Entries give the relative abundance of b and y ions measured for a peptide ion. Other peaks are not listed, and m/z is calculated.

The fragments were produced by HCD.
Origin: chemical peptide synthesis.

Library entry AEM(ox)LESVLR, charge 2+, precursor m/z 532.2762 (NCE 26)
175.119, 1600 [y1]
201.087, 4600 [b2]
288.203, 1700 [y2]
348.122, 5098 [b3]
387.271, 1300 [y3]
432.236, 10000 [y7++]
461.206, 1100 [b4]
474.303, 6499 [y4]
496.758, 1500 [y8++]
590.249, 900 [b5]
603.346, 9302 [y5]
677.281, 200 [b6]
716.430, 9902 [y6]
776.349, 100 [b7]
863.466, 7798 [y7]
992.508, 200 [y8]

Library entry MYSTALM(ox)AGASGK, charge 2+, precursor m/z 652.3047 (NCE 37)
147.113, 1200 [y1]
204.134, 2900 [y2]
291.166, 6299 [y3]
295.111, 5698 [b2]
362.203, 2700 [y4]
375.694, 600 [y8++]
382.143, 2400 [b3]
411.213, 200 [y9++]
419.225, 7500 [y5]
490.262, 10000 [y6]
637.297, 5801 [y7]
750.381, 4800 [y8]
821.419, 3000 [y9]
922.466, 2100 [y10]
1009.498, 4600 [y11]
1172.562, 700 [y12]

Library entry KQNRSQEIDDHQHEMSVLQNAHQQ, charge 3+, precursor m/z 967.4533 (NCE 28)
275.135, 3334 [y2]
412.194, 6668 [y3]
483.231, 1111 [y4]
597.274, 2222 [y5]
676.321, 3334 [b11++]
711.333, 2222 [y12++]
725.333, 2222 [y6]
740.350, 10000 [b12++]
808.880, 5556 [b13++]
838.417, 4444 [y7]
843.892, 4444 [y14++]
873.401, 8888 [b14++]
901.405, 3334 [y15++]
938.921, 5556 [b15++]
1024.517, 1111 [y9]
1031.972, 3334 [b17++]
1088.514, 4444 [b18++]
1099.549, 4444 [b9]
1152.543, 3334 [b19++]
1155.557, 2222 [y10]
1209.564, 2222 [b20++]
1214.576, 4444 [b10]
1245.083, 5556 [b21++]
1313.612, 2222 [b22++]

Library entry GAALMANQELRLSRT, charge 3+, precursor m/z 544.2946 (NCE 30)
120.066, 200 [y1]
129.066, 900 [b2]
200.103, 2300 [b3]
313.187, 600 [b4]
373.238, 200 [y6++]
444.228, 100 [b5]
501.788, 200 [y8++]
558.810, 1400 [y9++]
594.328, 6299 [y10++]
659.848, 10000 [y11++]
716.390, 2600 [y12++]
751.909, 1600 [y13++]

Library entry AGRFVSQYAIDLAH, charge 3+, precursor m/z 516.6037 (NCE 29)
129.066, 200 [b2]
156.077, 9199 [y1]
227.114, 4099 [y2]
228.116, 300 [y4++]
266.156, 500 [b5++]
284.658, 1200 [y5++]
285.167, 600 [b3]
309.672, 800 [b6++]
320.177, 500 [y6++]
340.198, 2600 [y3]
373.701, 2300 [b7++]
401.708, 500 [y7++]
432.235, 800 [b4]
455.225, 10000 [y4]
490.751, 500 [b9++]
531.304, 3701 [b5]
547.293, 200 [b10++]
568.309, 9800 [y5]
618.336, 2500 [b6]
639.346, 8198 [y6]
746.394, 9902 [b7]
802.409, 3899 [y7]
909.458, 2100 [b8]
980.495, 1500 [b9]

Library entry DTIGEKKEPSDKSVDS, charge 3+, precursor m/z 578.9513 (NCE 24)
106.050, 1042 [y1]
217.082, 2709 [b2]
221.077, 2083 [y2]
330.166, 417 [b3]
387.187, 208 [b4]
417.696, 6044 [y8++]
451.235, 4167 [b8++]
499.761, 417 [b9++]
516.230, 417 [b5]
535.272, 625 [y5]
546.264, 625 [y10++]
600.791, 1042 [b11++]
610.312, 2500 [y11++]
650.299, 417 [y6]
664.838, 625 [b12++]
674.833, 625 [y12++]
703.344, 10000 [y13++]
708.354, 417 [b13++]
737.331, 625 [y7]
757.888, 2709 [b14++]
759.886, 4792 [y14++]
772.420, 833 [b7]
815.402, 2083 [b15++]
834.384, 2709 [y8]
901.463, 1876 [b8]
963.427, 208 [y9]

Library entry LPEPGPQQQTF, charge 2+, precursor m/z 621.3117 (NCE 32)
166.086, 10000 [y1]
211.144, 3101 [b2]
267.134, 9502 [y2]
340.187, 5098 [b3]
494.261, 3501 [b5]
591.314, 1000 [b6]
719.372, 7598 [b7]
748.362, 600 [y6]
847.431, 4800 [b8]
902.437, 1400 [y8]
975.489, 4900 [b9]
1076.537, 1300 [b10]